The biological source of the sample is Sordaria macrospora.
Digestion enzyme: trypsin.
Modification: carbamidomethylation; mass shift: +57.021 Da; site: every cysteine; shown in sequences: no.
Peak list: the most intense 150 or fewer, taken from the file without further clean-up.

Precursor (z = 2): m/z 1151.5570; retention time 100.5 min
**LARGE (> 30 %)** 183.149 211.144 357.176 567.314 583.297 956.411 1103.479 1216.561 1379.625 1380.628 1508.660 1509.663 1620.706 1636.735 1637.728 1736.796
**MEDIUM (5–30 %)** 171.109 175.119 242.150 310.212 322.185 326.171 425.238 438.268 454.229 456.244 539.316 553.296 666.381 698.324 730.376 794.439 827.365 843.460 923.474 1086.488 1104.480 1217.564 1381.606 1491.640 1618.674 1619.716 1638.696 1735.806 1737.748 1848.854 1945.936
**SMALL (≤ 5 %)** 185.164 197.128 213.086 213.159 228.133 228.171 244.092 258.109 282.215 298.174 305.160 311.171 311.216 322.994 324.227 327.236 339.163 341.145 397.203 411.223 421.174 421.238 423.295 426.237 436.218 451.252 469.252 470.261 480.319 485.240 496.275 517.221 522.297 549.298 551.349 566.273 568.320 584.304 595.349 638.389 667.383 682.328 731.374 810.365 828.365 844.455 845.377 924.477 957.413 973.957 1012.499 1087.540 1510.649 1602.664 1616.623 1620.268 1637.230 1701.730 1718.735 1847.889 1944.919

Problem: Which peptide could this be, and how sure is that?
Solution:
  LGADPIVQEYLFEEDNFFR, probability 99%

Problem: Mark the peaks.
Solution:
- y1, 175.119
- PI-28 internal, 183.149
- IV-28 internal, 185.164
- PI internal, 211.144
- DP internal, 213.086
- IV internal, 213.159
- VQ internal, 228.133
- b3, 242.150
- GAD internal, 244.092
- QE internal, 258.109
- y2-17, 305.160
- PIV internal, 310.212
- PIV internal isotope, 311.216
- y2, 322.185
- DPI internal, 326.171
- b4-18, 339.163
- GADP internal, 341.145
- b4, 357.176
- QEY internal, 421.174
- DPIV internal, 425.238
- a5, 426.237
- b5-18, 436.218
- PIVQ internal, 438.268
- b5, 454.229
- y3, 469.252
- IVQE internal, 470.261
- a6, 539.316
- b6-18, 549.298
- y4-17, 566.273
- b6, 567.314
- b6 isotope, 568.320
- y4, 583.297
- y4 isotope, 584.304
- a7, 638.389
- b7, 666.381
- b7 isotope, 667.383
- y5, 698.324
- PIVQEY internal, 730.376
- PIVQEY internal isotope, 731.374
- b8, 794.439
- y6, 827.365
- y6 isotope, 828.365
- b9, 923.474
- b9 isotope, 924.477
- y7, 956.411
- y7 isotope, 957.413
- y18-17^2+, 1086.488
- y8, 1103.479
- y8 isotope, 1104.480
- y9, 1216.561
- y9 isotope, 1217.564
- y10, 1379.625
- y10 isotope, 1380.628
- y11-17, 1491.640
- y11, 1508.660
- y11 isotope, 1509.663
- y12-17, 1619.716
- y12-17 isotope, 1620.706
- y12, 1636.735
- y13, 1735.806
- y15, 1945.936

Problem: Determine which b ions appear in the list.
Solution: b3, b4, b5, b6, b7, b8 and b9.

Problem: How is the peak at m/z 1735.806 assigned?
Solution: That's y13 at m/z 1735.806, in other words the last 13 residues (VQEYLFEEDNFFR), charge 1+.

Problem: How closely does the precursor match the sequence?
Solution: Theory gives m/z 1151.5550; the error is then +1.8 ppm.

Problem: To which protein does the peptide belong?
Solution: Peroxisomal targeting signal receptor (SMACR_00490, A0A8S8ZX72), residues 292 to 310.